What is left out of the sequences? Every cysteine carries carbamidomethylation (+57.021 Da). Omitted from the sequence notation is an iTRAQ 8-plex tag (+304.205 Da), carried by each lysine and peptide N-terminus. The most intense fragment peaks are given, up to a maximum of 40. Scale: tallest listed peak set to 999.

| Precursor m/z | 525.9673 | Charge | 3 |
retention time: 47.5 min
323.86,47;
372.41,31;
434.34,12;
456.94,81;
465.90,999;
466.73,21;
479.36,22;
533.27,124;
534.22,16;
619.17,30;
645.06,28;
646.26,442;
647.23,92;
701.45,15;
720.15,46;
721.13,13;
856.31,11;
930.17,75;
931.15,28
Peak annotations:
* 619.17 = y5
* 720.15 = y6
* 930.17 = y8
* 465.90 = y8 2+
* 533.27 = b2
* 646.26 = b3
* 856.31 = b5
* 479.36 = b6 2+
* 645.06 = b9 2+
* 456.94 = y8-H2O 2+ or y8-NH3 2+
* 534.22 = b2 iso1
* 647.23 = b3 iso1
* 721.13 = y6 iso1
* 931.15 = y8 iso1
Candidates:
- EVIPITDSELR	very strong
Theoretical neutral mass: 1574.8822 Da; Precursor mass error: -1.4 ppm; Bonds covered: 5 of 10; Protein match: RCG23322, isoform CRA_a (Ppp4r3b, A6JQA6); Observed mass: 1574.880 Da; Order taken from the database: E1-V2, P4-I5, D7-E9, L10-R11

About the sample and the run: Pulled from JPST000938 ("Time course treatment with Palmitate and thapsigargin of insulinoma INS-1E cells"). The sample was prepared from Rattus rattus. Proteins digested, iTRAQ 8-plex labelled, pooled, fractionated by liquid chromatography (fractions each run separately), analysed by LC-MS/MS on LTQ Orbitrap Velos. Sample conditions: material: INS-1E insulinoma cells; strain: INS-1E. enzyme=trypsin. The instrument was LTQ Orbitrap Velos, and the fragmentation method was CID. Fragments were measured at unit resolution, so match them within 0.5 m/z.